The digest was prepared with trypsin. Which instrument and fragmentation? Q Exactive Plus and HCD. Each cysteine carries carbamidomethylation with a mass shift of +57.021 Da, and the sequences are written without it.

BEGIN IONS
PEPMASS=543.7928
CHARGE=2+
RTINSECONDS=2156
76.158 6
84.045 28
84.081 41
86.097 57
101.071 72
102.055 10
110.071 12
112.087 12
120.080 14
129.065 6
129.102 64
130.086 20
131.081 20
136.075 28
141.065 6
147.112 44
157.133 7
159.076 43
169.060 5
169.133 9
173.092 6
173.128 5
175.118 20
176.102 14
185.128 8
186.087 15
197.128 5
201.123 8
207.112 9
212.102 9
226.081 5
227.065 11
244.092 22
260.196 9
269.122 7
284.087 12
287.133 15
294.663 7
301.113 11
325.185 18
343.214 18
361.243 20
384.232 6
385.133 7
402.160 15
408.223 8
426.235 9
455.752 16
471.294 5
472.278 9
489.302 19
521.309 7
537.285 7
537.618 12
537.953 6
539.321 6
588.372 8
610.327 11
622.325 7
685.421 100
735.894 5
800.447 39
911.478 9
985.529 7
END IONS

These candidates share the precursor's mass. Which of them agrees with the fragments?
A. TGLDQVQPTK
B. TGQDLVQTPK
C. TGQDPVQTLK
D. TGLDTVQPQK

C = TGQDPVQTLK. How many b and y ions does each candidate match? 4 for A, 8 for B, 12 for C and 4 for D.

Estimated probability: 0.99
What each peak is:
84.045: Imm-Q-NH3
84.081: Imm-K-NH3
86.097: Imm-L/I
101.071: Imm-Q
129.102: y1-H2O
130.086: y1-NH3
131.081: a2
141.065: b2-H2O
147.112: y1
159.076: b2
169.133: int. PV-CO
186.087: int. GQ
197.128: int. PV
244.092: int. QD
260.196: y2
269.122: b3-H2O
287.133: b3
301.113: int. GQD
325.185: int. PVQ
343.214: y6(2+)
361.243: y3
385.133: b4-NH3
402.160: b4
426.235: int. PVQT
455.752: y8-H2O(2+)
471.294: y4-H2O
472.278: y4-NH3
489.302: y4
588.372: y5
685.421: y6
800.447: y7
911.478: y8-NH3
985.529: y9